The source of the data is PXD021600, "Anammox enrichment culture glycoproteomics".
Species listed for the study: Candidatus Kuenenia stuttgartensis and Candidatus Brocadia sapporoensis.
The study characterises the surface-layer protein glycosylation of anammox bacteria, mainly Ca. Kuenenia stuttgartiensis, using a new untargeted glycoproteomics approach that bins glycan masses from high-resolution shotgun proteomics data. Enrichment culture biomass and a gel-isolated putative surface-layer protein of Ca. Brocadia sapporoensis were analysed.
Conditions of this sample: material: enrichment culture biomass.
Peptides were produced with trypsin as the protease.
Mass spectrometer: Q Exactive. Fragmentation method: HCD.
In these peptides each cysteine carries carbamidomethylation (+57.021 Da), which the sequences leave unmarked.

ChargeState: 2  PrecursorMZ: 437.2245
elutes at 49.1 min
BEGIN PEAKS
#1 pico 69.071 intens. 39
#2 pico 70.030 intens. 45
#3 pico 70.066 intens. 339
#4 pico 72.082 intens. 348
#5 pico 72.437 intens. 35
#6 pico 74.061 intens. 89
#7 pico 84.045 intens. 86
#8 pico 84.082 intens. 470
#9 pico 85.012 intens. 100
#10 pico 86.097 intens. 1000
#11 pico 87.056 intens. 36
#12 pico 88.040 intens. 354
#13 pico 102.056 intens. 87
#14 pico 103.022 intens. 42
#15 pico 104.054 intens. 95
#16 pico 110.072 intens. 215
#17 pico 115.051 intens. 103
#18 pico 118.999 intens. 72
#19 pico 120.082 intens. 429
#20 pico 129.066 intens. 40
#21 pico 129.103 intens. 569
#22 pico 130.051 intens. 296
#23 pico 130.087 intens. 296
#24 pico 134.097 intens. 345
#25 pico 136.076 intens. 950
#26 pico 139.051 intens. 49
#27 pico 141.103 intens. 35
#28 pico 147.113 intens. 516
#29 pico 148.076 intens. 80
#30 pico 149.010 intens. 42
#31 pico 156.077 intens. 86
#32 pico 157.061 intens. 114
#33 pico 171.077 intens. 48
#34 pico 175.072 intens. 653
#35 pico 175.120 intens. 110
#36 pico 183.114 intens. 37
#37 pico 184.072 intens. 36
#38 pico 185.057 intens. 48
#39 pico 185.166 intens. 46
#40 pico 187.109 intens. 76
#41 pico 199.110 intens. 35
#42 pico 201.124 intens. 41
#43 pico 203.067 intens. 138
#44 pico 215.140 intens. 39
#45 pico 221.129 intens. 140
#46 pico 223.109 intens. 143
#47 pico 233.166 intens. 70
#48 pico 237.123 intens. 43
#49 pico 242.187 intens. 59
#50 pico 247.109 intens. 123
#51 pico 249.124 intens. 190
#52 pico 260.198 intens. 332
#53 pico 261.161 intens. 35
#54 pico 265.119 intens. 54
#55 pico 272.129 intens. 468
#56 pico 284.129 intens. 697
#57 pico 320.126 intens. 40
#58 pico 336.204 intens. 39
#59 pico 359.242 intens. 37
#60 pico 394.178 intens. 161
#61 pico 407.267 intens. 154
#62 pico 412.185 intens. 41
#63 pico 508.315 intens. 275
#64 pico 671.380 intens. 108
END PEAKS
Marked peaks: y1 (147.113); y2 (260.198); y3 (407.267); y4 (508.315); y5 (671.380); b2 (203.067); y1-H2O (129.103); y1-NH3 (130.087); y2-H2O (242.187); b2-H2O (185.057); a1 (88.040); a2 (175.072); int TF-CO (221.129); int FL-CO (233.166); int YT-CO (237.123); int YT-H2O (247.109); int TF (249.124); int FL (261.161); int YT (265.119); int YTF-H2O (394.178); int YTF (412.185); imm. T (74.061); imm. K-NH3 (84.082); imm. L/I (86.097); imm. F (120.082); imm. Y (136.076)
Best hit: DSYTFLK - high, 99%
PTMs: none | Calculated monoisotopic mass: 872.4280 Da | Error: +7.4 ppm | Protein: Amidohydrolase (KsCSTR_08220, Q1PZA6) | Neutral mass: 872.434 Da | Residues whose order the peaks leave open: D1-S2